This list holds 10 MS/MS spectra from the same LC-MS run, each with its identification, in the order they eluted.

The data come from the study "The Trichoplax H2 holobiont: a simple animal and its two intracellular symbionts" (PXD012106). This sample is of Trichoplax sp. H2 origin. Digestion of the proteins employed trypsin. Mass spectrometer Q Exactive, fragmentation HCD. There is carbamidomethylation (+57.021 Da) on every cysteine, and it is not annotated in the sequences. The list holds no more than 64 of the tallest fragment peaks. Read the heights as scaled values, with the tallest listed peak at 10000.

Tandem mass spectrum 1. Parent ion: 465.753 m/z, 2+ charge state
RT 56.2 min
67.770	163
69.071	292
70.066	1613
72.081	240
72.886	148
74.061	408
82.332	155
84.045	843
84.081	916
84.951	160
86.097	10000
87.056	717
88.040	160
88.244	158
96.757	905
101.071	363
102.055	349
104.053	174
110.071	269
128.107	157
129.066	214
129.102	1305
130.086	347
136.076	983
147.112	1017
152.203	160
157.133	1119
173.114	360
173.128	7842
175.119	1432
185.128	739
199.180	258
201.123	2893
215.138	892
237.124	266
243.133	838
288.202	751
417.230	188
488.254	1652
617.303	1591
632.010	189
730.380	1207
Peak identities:
y1 +R 175.119
y4 +AQN 488.254
y5 +E 617.303
y6 +I 730.380
b2 +SI 201.123
a2 173.128
int IE-CO 215.138
int IE 243.133
Imm-E-H2O 84.045
Imm-L/I 86.097
Imm-N 87.056
Imm-Q 101.071
Imm-E 102.055
Best hit: SIIEAQNR, high, 95%
Monoisotopic mass: 929.4930 Da | Share of listed intensity explained: 69% | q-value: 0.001

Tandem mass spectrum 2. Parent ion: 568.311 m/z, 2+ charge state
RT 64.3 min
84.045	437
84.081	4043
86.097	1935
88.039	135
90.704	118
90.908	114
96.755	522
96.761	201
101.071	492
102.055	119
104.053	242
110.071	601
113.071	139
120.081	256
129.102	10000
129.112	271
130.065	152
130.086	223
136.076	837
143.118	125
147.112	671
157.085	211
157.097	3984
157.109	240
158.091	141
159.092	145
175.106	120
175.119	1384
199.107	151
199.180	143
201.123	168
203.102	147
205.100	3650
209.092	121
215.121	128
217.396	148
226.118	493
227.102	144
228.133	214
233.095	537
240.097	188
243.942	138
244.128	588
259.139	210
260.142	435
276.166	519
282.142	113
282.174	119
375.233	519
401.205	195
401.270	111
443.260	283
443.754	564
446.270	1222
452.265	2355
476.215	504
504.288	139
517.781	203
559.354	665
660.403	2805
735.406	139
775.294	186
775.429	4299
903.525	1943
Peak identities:
y1 +R 175.119
y2 +T 276.166
y3 +V 375.233
y4 +A 446.270
y5 +L 559.354
y6 +T 660.403
y7 +D 775.429
y8 +K 903.525
y8 2+ 452.265
y9 2+ +M 517.781
b2 +TM 233.095
b4 +KD 476.215
y1-H2O 157.109
y1-NH3 158.091
y2-NH3 259.139
y8-H2O 2+ 443.260
y8-NH3 2+ 443.754
a2 205.100
int VT 201.123
int KD 244.128
int MK 260.142
int DTLA 401.205
Imm-K-NH3 84.081
Imm-L/I 86.097
Imm-D 88.039
Imm-M 104.053
Imm-R 129.112
Best hit: TMKDTLAVTR, very high, 99%
Monoisotopic mass: 1134.6067 Da | Share of listed intensity explained: 57% | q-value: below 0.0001

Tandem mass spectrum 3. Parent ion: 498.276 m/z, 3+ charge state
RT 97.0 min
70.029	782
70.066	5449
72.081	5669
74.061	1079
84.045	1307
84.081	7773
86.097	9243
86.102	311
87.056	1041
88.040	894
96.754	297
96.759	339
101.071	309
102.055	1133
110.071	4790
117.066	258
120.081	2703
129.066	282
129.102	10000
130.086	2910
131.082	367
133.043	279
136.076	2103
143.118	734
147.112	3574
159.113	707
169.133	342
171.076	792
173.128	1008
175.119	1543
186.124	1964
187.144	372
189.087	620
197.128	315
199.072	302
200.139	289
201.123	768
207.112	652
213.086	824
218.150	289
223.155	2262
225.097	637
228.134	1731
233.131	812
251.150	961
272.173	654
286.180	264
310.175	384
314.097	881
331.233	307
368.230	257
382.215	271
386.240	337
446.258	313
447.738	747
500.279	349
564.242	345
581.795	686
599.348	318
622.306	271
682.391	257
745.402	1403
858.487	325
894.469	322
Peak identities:
y1 +K 147.112
y1 2+ 74.061
y2 +A 218.150
y3 +L 331.233
y4 +D 446.258
y6 +HV 682.391
y8 +PD 894.469
y8 2+ 447.738
b4 386.240
b5 +N 500.279
b6 +V 599.348
b11 2+ 581.795
y1-H2O 129.102
y1-NH3 130.086
y2-H2O 200.139
y2-NH3 201.123
b4-H2O 368.230
a2 117.066
int VP-CO 169.133
int GK 186.124
int VP 197.128
int PD 213.086
int LN 228.134
int PDHVD 564.242
Imm-P 70.066
Imm-V 72.081
Imm-K-NH3 84.081
Imm-L/I 86.097
Imm-N 87.056
Imm-D 88.040
Imm-H 110.071
Best hit: SGKLNVPDHVDLAK, very high, 99%
Monoisotopic mass: 1491.8045 Da | Share of listed intensity explained: 71% | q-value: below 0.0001

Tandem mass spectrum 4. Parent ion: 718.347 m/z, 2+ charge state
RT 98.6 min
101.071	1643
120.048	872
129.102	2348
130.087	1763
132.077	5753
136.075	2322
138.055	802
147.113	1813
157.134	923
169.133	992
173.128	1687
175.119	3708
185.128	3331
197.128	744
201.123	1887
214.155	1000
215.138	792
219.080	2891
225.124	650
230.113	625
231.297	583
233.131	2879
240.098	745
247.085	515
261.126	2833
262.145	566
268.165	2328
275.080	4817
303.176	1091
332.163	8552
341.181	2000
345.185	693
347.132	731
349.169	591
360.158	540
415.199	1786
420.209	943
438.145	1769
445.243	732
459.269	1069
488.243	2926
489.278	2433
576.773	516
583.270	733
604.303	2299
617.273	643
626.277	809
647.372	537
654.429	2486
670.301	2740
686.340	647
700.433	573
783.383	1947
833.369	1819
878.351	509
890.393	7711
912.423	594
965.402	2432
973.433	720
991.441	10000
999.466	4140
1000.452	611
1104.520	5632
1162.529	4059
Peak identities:
y1 +R 175.119
y2 +Q 303.176
y4 +SV 489.278
y5 +D 604.303
y7 +ND 833.369
y8 +G 890.393
y9 +T 991.441
y10 +L 1104.520
y11 2+ +M[Oxidation] 626.277
b2 +IA 185.128
b3 +M[Oxidation] 332.163
b4 +L 445.243
y9-H2O 973.433
y11-H2O 2+ 617.273
b3-CH4SO 268.165
a2 157.134
parent-CH4SO 2+ 686.340
Imm-Q 101.071
Best hit: IAM[Oxidation]LTGNDDSVQR, very high, 99%
Monoisotopic mass: 1434.6773 Da | Share of listed intensity explained: 42% | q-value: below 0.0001

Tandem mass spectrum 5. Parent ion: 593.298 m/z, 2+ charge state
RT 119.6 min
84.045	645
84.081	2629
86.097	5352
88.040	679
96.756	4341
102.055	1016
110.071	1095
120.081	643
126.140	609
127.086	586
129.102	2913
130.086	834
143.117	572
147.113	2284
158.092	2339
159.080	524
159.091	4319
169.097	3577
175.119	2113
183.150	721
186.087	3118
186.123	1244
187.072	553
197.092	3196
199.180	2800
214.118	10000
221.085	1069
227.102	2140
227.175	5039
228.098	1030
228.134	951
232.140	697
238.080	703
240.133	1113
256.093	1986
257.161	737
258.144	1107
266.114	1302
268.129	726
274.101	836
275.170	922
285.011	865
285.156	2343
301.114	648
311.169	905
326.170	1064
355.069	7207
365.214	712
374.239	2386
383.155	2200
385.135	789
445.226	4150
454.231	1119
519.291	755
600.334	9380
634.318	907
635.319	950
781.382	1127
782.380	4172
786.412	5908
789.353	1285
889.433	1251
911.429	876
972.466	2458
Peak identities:
y1 +K 147.113
y2 +Q 275.170
y3 +V 374.239
y5 +PE 600.334
y6 +W 786.412
b2 +VN 214.118
b3 +A 285.156
b8 911.429
y1-H2O 129.102
y1-NH3 130.086
y2-NH3 258.144
b2-NH3 197.092
b3-NH3 268.129
b4-NH3 383.155
a2 186.123
a3 257.161
int NAD 301.114
int PEV 326.170
int PEVQ 454.231
Imm-E-H2O 84.045
Imm-K-NH3 84.081
Imm-D 88.040
Imm-E 102.055
Imm-W 159.091
Best hit: VNADWPEVQK, very high, 99%
Monoisotopic mass: 1184.5826 Da | Share of listed intensity explained: 45% | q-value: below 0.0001
Likely co-fragmented peptide: DGTEFDSSIGR, charge 2, m/z 592.26; its peaks: y1 175.119, y2 232.140, b3 274.101, y5 519.291, y6 634.318, y7 781.382

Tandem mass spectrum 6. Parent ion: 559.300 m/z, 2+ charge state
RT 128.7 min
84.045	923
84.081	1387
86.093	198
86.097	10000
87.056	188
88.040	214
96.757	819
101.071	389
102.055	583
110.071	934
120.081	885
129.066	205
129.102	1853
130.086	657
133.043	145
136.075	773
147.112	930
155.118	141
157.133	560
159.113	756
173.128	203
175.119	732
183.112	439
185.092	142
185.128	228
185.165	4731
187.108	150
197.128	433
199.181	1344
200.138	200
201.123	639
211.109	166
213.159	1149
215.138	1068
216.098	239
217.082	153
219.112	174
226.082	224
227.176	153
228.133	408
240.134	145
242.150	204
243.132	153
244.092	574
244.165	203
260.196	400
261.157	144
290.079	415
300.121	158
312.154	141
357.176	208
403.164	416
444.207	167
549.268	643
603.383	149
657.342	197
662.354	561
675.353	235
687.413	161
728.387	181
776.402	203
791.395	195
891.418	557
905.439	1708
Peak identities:
y1 +K 147.112
y2 +L 260.196
y4 +CE 549.268
y5 +I 662.354
y6 +E 791.395
y7 +N 905.439
b2 +VI 213.159
y1-H2O 129.102
y1-NH3 130.086
a2 185.165
int IN-CO 200.138
int EI-CO 215.138
int NE-CO 216.098
int NE-H2O 226.082
int IN 228.133
int EI 243.132
int NE 244.092
int CE 290.079
int INE 357.176
int EIC 403.164
Imm-E-H2O 84.045
Imm-K-NH3 84.081
Imm-L/I 86.097
Imm-N 87.056
Imm-E 102.055
Imm-C(cam) 133.043
Best hit: VINEICELK, very high, 99%
Monoisotopic mass: 1116.5849 Da | Share of listed intensity explained: 69% | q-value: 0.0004

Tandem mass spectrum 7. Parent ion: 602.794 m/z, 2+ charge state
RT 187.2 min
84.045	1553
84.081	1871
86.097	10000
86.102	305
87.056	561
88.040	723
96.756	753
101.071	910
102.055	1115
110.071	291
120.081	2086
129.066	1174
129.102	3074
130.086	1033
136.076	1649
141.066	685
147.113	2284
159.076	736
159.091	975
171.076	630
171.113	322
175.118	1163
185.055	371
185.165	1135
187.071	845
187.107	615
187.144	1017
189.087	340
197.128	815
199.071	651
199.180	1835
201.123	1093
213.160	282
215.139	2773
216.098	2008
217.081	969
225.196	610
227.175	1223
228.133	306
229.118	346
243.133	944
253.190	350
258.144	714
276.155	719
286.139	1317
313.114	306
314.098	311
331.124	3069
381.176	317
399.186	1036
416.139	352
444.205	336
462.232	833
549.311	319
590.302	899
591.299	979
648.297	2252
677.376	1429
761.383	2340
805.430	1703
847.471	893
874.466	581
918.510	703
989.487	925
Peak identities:
y1 +K 147.113
y2 +E 276.155
y3 +W 462.232
y5 +GE 648.297
y6 +L 761.383
y7 +L 874.466
y8 +D 989.487
b2 +TN 216.098
b3 +D 331.124
b4 +L 444.205
y1-H2O 129.102
y1-NH3 130.086
y2-H2O 258.144
b2-NH3 199.071
b3-H2O 313.114
b3-NH3 314.098
Imm-E-H2O 84.045
Imm-K-NH3 84.081
Imm-L/I 86.097
Imm-N 87.056
Imm-D 88.040
Imm-E 102.055
Imm-W 159.091
Best hit: TNDLLGEWEK, very high, 99%
Monoisotopic mass: 1203.5772 Da | Share of listed intensity explained: 51% | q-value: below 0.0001

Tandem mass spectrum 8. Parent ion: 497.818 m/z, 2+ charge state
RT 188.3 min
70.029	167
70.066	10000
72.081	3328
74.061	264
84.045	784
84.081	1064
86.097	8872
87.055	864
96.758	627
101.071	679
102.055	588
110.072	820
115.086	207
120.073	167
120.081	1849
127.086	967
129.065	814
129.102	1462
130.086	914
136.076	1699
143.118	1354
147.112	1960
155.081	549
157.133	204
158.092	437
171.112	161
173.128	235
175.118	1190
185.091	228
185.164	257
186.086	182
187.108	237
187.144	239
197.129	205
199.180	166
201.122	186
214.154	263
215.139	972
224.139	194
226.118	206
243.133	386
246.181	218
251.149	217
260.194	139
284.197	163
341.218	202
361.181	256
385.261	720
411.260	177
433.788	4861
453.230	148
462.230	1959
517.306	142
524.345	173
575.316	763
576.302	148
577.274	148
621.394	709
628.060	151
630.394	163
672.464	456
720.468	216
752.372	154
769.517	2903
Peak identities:
y1 +K 147.112
y2 +V 246.181
y6 672.464
y7 +P 769.517
y7 2+ 385.261
y8 2+ +P 433.788
b2 +AG 129.065
b3 +P 226.118
y1-H2O 129.102
y1-NH3 130.086
a2 101.071
int GP-CO 127.086
int GP 155.081
int SL-CO 173.128
int PS 185.091
int SL 201.122
int PSLL 411.260
int PSLLL 524.345
int PPSLLL 621.394
Imm-P 70.066
Imm-V 72.081
Imm-K-NH3 84.081
Imm-L/I 86.097
Best hit: AGPPSLLLVK, very high, 98%
Monoisotopic mass: 993.6223 Da | Share of listed intensity explained: 68% | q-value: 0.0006

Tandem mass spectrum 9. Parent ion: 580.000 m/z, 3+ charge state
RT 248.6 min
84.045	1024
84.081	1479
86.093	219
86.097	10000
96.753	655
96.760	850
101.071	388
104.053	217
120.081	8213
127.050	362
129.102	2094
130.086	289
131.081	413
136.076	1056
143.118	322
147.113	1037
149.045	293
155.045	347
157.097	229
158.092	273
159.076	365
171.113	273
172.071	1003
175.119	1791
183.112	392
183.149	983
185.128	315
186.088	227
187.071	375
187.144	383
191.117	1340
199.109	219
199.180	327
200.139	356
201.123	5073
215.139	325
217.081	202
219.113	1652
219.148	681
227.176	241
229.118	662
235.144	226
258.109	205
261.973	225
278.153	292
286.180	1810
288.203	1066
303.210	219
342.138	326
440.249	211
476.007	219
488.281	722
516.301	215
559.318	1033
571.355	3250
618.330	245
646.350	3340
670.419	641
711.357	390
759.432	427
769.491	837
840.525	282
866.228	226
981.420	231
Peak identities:
y1 +R 175.119
y5 571.355
y5 2+ 286.180
y6 +V 670.419
y7 +V 769.491
y8 +A 840.525
b2 +GN 172.071
y1-NH3 158.092
b2-NH3 155.045
b4-H2O 342.138
int PTLQ 440.249
Imm-Q-NH3 84.045
Imm-L/I 86.097
Imm-Q 101.071
Best hit: GNTSPTLQVAVVPIVSR, high, 90%
Monoisotopic mass: 1736.9785 Da | Share of listed intensity explained: 35% | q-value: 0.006

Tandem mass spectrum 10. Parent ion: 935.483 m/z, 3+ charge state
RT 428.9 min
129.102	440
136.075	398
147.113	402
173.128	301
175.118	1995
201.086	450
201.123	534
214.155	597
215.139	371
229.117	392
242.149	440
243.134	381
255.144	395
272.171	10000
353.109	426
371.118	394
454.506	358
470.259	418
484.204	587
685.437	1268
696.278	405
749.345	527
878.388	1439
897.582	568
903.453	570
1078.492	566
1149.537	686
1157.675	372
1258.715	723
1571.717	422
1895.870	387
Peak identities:
y1 +R 175.118
y2 +P 272.171
y7 749.345
y8 +E 878.388
y10 +TV 1078.492
y11 +A 1149.537
b2 +QL 242.149
b4 +DL 470.259
y2-NH3 255.144
a2 214.155
int TV-CO 173.128
int TV 201.123
int IT 215.139
int LD 229.117
Best hit: QLDLITMLTIVNNSVATVESSTSDPR, high, 90%
Monoisotopic mass: 2803.4273 Da | Share of listed intensity explained: 69% | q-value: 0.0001